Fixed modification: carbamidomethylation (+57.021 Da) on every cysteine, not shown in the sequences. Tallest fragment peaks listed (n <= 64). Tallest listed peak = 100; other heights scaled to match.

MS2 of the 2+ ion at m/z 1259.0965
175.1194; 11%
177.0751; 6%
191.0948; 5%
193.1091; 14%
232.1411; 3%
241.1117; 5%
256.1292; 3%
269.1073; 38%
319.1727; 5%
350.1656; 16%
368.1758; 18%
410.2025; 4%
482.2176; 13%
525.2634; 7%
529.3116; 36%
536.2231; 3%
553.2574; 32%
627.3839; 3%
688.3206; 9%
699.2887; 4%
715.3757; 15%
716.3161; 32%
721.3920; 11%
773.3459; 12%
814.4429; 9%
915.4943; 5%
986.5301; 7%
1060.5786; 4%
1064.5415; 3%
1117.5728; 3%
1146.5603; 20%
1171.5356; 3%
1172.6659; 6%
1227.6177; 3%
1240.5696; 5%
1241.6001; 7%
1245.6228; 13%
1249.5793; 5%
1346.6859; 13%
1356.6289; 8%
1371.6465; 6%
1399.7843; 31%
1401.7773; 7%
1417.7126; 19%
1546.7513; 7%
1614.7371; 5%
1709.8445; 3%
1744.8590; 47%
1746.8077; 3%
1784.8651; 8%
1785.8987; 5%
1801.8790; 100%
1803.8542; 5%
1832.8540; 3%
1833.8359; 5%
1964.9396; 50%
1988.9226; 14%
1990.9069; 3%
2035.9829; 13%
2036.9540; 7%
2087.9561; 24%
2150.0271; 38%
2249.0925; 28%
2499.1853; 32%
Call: HMVNAYGPTEATVCATVGEPLSGR
Confidence: 0.99
Competing matches: none close
Modifications: only the fixed ones
Monoisotopic mass: 2516.1788 Da
Mass error: -0.1 ppm
Backbone bonds with an ion: 19 of 23
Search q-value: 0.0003
Protein match: Tyrocidine synthase 3 (tycC3, A0ABY3YY77)
Residues: 1736-1759
Stretches of unproven order: H1-M2, P8-T9, G18-E19, P20-L21
Ion assignments: y1 at 175.1194, y2 at 232.1411, a2 at 241.1117, int(GPT) at 256.1292, b2 at 269.1073, y3 at 319.1727, b3-H2O at 350.1656, b3 at 368.1758, b4 at 482.2176, a5 at 525.2634, y5 at 529.3116, b5 at 553.2574, a6 at 688.3206, b6-NH3 at 699.2887, y7 at 715.3757, b6 at 716.3161, b7 at 773.3459, y8 at 814.4429, y9 at 915.4943, y10 at 986.5301, y11 at 1146.5603, y12-H2O at 1227.6177, y12 at 1245.6228, y13 at 1346.6859, b13 at 1371.6465, y14 at 1417.7126, y15 at 1546.7513, y17 at 1744.8590, y18-NH3 at 1784.8651, y18 at 1801.8790, y19 at 1964.9396, y20 at 2035.9829, y21 at 2150.0271, y22 at 2249.0925

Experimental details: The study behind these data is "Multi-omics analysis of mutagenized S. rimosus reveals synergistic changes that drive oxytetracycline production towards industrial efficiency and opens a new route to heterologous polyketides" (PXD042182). The biological source of the sample is Streptomyces rimosus subsp. rimosus. Sample conditions: material: cells. Protease used: trypsin. Mass spectrometer used: Q Exactive HF. The peak lists were processed by MaxQuant, which moves fragments of known charge to their 1+ m/z.